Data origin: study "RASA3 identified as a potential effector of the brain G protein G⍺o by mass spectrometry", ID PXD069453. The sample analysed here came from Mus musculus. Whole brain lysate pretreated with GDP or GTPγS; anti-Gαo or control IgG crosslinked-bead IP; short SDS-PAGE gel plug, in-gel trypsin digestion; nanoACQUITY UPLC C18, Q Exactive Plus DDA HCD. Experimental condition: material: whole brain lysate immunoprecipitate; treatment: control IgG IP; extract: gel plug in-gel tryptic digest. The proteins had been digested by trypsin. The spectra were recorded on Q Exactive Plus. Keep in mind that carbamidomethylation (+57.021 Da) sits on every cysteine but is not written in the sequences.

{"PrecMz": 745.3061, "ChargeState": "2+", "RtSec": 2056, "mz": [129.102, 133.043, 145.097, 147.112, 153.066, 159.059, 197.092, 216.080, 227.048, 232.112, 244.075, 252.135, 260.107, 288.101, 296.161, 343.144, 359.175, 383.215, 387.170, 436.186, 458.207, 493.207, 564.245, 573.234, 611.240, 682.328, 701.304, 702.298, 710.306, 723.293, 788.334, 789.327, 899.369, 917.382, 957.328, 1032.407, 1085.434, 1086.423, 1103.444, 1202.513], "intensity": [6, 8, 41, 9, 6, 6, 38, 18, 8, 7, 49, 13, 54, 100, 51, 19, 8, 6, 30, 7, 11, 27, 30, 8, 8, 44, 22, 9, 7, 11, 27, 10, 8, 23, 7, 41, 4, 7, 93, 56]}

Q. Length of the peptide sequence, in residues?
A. Its length is 13 residues.

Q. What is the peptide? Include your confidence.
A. (+26.02)-TCVADESHAGCEK (85%)

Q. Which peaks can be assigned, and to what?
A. 147.11 is y1, 436.19 is y3, 493.21 is y4, 564.25 is y5, 701.30 is y6, 788.33 is y7, 917.38 is y8, 1032.41 is y9, 1103.44 is y10, 1202.51 is y11, 288.10 is b2, 387.17 is b3, 458.21 is b4, 573.23 is b5, 129.10 is y1-H2O, 899.37 is y8-H2O, 1085.43 is y10-H2O, 1086.42 is y10-NH3, 260.11 is a2, 359.18 is a3, 133.04 is imm(C(cam))